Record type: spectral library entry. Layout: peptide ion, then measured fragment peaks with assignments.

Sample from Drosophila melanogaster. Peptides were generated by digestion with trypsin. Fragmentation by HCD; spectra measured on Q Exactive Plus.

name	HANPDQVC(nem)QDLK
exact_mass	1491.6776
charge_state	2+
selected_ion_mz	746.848
# mz	int (%)	ion
110.072	62	imm H
120.081	10
129.103	29	y1-H2O
130.087	12	y1-NH3
136.076	24
137.117	19
147.113	30	y1
155.127	11
175.119	10
181.109	31	a2
185.165	9
209.104	100	b2
219.150	14
228.135	10	int QV
260.197	34	y2
305.136	53	b3-H2O
323.147	35	b3
393.112	12
433.747	12
482.274	23
620.301	21
663.377	9
682.427	20
702.402	11
731.339	15	y5
737.839	15	p-H2O 2+
738.333	19	p-NH3 2+
762.351	16	b7
769.435	14
847.428	10
853.446	10
917.445	25
963.540	11
1010.490	9
1019.481	9
1081.528	17
1170.547	61	y9
1233.497	30	b10
1284.591	57	y10
1355.628	22	y11
//
How sure: very strong

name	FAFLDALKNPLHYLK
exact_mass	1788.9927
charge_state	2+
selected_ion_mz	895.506
# mz	int (%)	ion
129.103	40	y1-H2O
136.076	39	imm Y
147.113	28	y1
191.118	26	a2
219.113	68	b2
260.197	28	y2
321.160	22
328.133	34
366.182	100	b3
376.187	26	int FLD
423.261	78	y3
560.320	49	y4
594.294	21	b5
656.377	21	y11 2+
665.330	50	b6
684.379	55	b12 2+
712.918	36	y12 2+
751.913	22
765.910	77	b13 2+
770.458	70	y6
778.414	34	b7
786.452	60	y13 2+
821.971	19	y14 2+
822.458	52	b14 2+
866.491	25
884.501	96	y7
886.504	46	p-H2O 2+
979.518	49
1012.595	92	y8
1020.553	36	b9
1057.030	21
1120.557	20
1125.679	50	y9
1156.079	20
1191.596	20
1196.717	53	y10
1230.692	40	b11
1311.745	73	y11
1367.750	42	b12
1424.827	26	y12
//
How sure: very strong

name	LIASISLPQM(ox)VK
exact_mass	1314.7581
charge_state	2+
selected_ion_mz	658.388
# mz	int (%)	ion
101.072	15	imm Q
110.072	17
120.081	28
129.066	12
129.103	28	y1-H2O
130.087	12	y1-NH3
136.076	25
147.113	22	y1
159.077	12	int AS
183.113	18	int SI-H2O
187.108	33
199.181	100	a2
200.103	15
201.123	17	int SI
227.176	67	b2
228.135	31
254.150	17
261.156	32
269.125	25
298.213	15	b3
315.166	12
360.224	22
367.235	30	b4-H2O
368.193	16
385.245	18	b4
390.203	12
554.329	17	y5-CH4SO
618.328	74	y5
731.413	14	y6
754.448	16	y7-CH4SO
815.408	41
818.445	62	y7
928.492	49
931.528	12	y8
999.529	31
1018.559	26	y9
1025.598	18	y10-CH4SO
1086.561	60
1089.598	51	y10
1114.560	14
//
How sure: very strong